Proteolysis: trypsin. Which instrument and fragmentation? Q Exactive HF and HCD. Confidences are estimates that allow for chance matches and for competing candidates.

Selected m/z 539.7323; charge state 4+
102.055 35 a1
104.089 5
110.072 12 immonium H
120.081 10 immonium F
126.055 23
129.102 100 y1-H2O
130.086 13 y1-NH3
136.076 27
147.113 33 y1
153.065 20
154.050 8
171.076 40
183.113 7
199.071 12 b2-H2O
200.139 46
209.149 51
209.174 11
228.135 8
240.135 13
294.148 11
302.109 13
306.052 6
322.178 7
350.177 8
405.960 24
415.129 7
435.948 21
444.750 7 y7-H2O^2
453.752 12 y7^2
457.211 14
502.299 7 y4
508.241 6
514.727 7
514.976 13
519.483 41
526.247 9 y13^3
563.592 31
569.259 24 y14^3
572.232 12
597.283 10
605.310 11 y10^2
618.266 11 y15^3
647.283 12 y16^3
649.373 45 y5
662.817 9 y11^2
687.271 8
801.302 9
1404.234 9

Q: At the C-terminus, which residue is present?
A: Lysine, K.

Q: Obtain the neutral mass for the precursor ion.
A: Evaluating 4 × (m/z − 1.00728) gives 2154.900 Da.

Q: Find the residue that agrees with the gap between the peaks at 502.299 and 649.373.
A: That is a gap of 147.074, so it matches phenylalanine (F) (residue mass 147.068).

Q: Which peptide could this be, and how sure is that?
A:
- ESSM(ox)EDHDSSEEKFQNLK: confident

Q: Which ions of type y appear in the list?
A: y1, y4, y5, y7, y10, y11, y13, y14, y15 and y16.